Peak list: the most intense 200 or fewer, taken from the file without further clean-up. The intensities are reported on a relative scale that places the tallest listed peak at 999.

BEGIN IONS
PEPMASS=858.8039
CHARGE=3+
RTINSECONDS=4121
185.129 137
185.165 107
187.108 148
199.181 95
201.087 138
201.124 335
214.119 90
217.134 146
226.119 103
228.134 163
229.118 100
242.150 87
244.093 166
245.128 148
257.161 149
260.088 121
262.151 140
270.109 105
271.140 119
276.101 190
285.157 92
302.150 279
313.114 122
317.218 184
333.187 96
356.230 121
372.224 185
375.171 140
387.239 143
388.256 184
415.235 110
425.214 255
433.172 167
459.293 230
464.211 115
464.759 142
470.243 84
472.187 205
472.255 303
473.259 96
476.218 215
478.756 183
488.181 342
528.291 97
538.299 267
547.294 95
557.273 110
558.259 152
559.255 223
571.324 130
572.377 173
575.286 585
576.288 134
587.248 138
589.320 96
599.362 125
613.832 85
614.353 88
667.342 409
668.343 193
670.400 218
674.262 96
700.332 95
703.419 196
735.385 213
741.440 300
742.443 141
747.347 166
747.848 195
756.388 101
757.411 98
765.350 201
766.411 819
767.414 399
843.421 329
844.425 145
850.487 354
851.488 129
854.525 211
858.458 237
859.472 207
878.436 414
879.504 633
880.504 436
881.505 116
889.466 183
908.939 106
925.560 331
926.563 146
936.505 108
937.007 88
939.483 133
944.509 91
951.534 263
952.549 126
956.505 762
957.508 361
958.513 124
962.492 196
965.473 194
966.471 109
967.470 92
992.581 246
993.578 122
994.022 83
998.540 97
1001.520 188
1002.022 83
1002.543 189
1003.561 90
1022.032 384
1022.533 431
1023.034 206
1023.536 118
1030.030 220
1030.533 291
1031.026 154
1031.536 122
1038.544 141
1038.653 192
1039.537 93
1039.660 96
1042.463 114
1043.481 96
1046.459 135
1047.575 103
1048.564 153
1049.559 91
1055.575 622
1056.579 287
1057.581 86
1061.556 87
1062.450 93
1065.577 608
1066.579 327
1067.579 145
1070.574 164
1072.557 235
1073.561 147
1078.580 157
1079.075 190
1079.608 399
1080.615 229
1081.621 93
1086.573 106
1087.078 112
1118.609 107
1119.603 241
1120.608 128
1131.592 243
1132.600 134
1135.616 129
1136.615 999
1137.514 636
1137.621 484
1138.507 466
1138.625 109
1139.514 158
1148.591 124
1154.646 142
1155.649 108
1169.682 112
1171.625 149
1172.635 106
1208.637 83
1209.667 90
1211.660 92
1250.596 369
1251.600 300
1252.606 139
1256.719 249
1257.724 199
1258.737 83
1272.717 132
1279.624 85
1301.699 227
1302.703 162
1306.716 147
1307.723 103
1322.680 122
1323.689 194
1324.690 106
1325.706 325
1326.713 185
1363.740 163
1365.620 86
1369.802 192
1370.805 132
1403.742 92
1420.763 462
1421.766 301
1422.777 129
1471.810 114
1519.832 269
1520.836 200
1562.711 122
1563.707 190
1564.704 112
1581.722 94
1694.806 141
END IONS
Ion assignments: 317.218 -> y3 | 388.256 -> y4 | 459.293 -> y5 | 572.377 -> y6 | 703.419 -> y7 | 850.487 -> y8 | 951.534 -> y9 | 1065.577 -> y10 | 1136.615 -> y11 | 1306.716 -> y13 | 1363.740 -> y14 | 1420.763 -> y15 | 1519.832 -> y16 | 201.124 -> b2 | 614.353 -> b6 | 843.421 -> b8 | 956.505 -> b9 | 478.756 -> b9^2 | 1055.575 -> b10 | 528.291 -> b10^2 | 1154.646 -> b11 | 1211.660 -> b12 | 1325.706 -> b14 | 936.505 -> b19^2 | 1047.575 -> y10-H2O | 1118.609 -> y11-H2O | 1403.742 -> y15-NH3 | 939.483 -> b9-NH3 | 470.243 -> b9-NH3^2 | 1038.544 -> b10-NH3 | 214.119 -> int(VGG) | 228.134 -> int(GGI) | 242.150 -> int(GIA) | 271.140 -> int(VGGG) | 285.157 -> int(GGGI) | 844.425 -> b8 iso1 | 851.488 -> y8 iso1 | 937.007 -> b19^2 iso1 | 957.508 -> b9 iso1 | 958.513 -> b9 iso2 | 1056.579 -> b10 iso1 | 1057.581 -> b10 iso2 | 1066.579 -> y10 iso1 | 1067.579 -> y10 iso2 | 1137.621 -> y11 iso1 | 1138.625 -> y11 iso2 | 1155.649 -> b11 iso1 | 1307.723 -> y13 iso1 | 1326.713 -> b14 iso1 | 1421.766 -> y15 iso1 | 1422.777 -> y15 iso2 | 1520.836 -> y16 iso1
Ranked matches:
#1 SLADKVDNLVVGGGIANTFMLAAGLK [0.99]
Modified residues: none | Elemental formula: C114H192N30O35S | Explained intensity: 30% | Bond coverage: 18 of 25 | From protein: Phosphoglycerate kinase, plasmid (cbbKP, P50320) | Position in protein: 223-248 | Neutral mass: 2573.390 Da | Order taken from the database: S1-L2, A3-V6, D7-N8, G24-K26

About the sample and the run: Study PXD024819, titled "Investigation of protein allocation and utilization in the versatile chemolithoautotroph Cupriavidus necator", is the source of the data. Taxon: Cupriavidus necator H16. Proteins were digested with trypsin. The peptide ions were fragmented by HCD; the mass spectrometer was Q Exactive HF.